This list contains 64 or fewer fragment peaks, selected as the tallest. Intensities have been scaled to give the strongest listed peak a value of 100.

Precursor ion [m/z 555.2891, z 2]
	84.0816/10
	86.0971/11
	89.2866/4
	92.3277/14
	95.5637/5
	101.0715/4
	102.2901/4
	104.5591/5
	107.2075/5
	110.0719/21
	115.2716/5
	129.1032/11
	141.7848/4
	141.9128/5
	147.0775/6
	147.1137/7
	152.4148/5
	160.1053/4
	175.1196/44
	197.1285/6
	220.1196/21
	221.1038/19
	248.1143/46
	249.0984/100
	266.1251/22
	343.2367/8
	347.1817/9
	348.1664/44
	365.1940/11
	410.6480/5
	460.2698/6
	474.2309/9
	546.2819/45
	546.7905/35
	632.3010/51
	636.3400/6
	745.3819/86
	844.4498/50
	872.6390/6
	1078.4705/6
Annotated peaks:
175.1196	y1
474.2309	y4
632.3010	y6
745.3819	y7
844.4498	y8
266.1251	b2
365.1940	b3
636.3400	b6
248.1143	b2-H2O
249.0984	b2-NH3
347.1817	b3-H2O
348.1664	b3-NH3
460.2698	b4-H2O
101.0715	a1
546.2819	precursor-H2O(2+)
86.0971	immonium L/I
110.0719	immonium H
Sequence: QHVLGTSPDR (0.99)
PTMs: none | Calculated monoisotopic mass: 1108.5625 Da | Bonds covered: 5 of 9 | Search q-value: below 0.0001 | Observed mass: 1108.564 Da

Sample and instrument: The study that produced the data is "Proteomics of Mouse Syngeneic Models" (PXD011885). The specimen is from Mus musculus. Sample conditions: strain: RENCA; tumor type: renal cancer; extract: membrane-enriched fraction. Protein cleavage by trypsin. Fragment spectra were generated by HCD and measured on Q Exactive.